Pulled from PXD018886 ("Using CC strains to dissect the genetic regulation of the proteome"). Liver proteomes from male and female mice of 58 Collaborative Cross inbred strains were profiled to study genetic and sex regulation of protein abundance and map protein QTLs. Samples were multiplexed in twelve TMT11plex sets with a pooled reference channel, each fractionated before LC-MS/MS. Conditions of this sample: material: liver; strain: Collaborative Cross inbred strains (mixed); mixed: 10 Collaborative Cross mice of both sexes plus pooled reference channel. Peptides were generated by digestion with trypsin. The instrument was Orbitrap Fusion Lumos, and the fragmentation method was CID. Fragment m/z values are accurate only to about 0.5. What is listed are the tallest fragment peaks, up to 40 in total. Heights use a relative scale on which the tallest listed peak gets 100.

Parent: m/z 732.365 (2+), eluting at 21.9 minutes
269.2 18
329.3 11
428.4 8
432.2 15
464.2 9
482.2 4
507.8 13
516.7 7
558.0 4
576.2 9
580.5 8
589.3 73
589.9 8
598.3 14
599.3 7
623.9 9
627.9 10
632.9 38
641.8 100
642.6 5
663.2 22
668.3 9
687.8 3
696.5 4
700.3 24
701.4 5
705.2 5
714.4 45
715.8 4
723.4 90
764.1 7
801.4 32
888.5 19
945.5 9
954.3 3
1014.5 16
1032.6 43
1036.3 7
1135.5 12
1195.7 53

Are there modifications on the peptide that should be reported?
Yes. What should be reported: a TMT 6/10/11-plex tag on the N-terminus.

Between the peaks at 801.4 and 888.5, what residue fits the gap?
The interval measures 87.1 and matches serine (S), residue mass 87.0.

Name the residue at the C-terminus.
Y, that is, tyrosine.

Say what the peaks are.
269.2: y2; 432.2: y3; 576.2: y5; 663.2: y6; 1036.3: y10; 1135.5: y11; 329.3: b1; 428.4: b2; 700.3: b5; 801.4: b6; 888.5: b7; 945.5: b8; 1032.6: b9; 1195.7: b10; 1014.5: b9-18; 723.4: p-18^2+; 701.4: b5 M+1

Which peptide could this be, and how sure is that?
(tmt)-VVGNTTSGSYSY, probability 99%